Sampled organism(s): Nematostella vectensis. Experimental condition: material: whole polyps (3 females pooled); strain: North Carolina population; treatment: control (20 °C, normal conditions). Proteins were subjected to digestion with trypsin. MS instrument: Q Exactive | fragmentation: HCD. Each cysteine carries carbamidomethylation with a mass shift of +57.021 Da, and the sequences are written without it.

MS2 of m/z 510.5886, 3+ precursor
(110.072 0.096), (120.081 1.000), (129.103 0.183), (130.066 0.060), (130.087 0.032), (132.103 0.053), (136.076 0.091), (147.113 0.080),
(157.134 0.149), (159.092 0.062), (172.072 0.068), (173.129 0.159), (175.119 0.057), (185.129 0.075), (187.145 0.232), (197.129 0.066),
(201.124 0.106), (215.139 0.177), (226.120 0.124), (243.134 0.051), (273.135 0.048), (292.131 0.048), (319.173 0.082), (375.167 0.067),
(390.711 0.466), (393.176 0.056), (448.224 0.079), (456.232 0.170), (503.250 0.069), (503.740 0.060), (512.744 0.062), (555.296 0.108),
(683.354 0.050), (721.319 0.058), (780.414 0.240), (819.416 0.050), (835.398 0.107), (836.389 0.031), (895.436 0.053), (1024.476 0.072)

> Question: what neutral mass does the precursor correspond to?
The neutral mass is 1528.744 Da, from (m/z − 1.00728) × 3.

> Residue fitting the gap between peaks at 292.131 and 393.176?
The spacing of 101.045 matches threonine (T), whose residue mass is 101.048.

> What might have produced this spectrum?
1) SGFTLEDPQVHSGR	confident

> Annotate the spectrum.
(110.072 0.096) imm. H, (120.081 1.000) imm. F, (129.103 0.183) n/a, (130.066 0.060) n/a, (130.087 0.032) n/a, (132.103 0.053) n/a, (136.076 0.091) n/a, (147.113 0.080) n/a,
(157.134 0.149) n/a, (159.092 0.062) n/a, (172.072 0.068) n/a, (173.129 0.159) n/a, (175.119 0.057) y1, (185.129 0.075) n/a, (187.145 0.232) int TL-28, (197.129 0.066) int TL-18,
(201.124 0.106) n/a, (215.139 0.177) int TL, (226.120 0.124) int PQ, (243.134 0.051) int LE, (273.135 0.048) n/a, (292.131 0.048) b3, (319.173 0.082) y3, (375.167 0.067) b4-18,
(390.711 0.466) y7^2, (393.176 0.056) b4, (448.224 0.079) y8^2, (456.232 0.170) y4, (503.250 0.069) n/a, (503.740 0.060) y9-18^2, (512.744 0.062) y9^2, (555.296 0.108) y5,
(683.354 0.050) y6, (721.319 0.058) n/a, (780.414 0.240) y7, (819.416 0.050) n/a, (835.398 0.107) n/a, (836.389 0.031) n/a, (895.436 0.053) y8, (1024.476 0.072) y9

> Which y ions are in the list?
y1, y3, y4, y5, y6, y7, y8 and y9.

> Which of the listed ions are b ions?
b3 and b4.

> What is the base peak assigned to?
For m/z 120.081, the assignment is imm. F: the immonium ion of phenylalanine.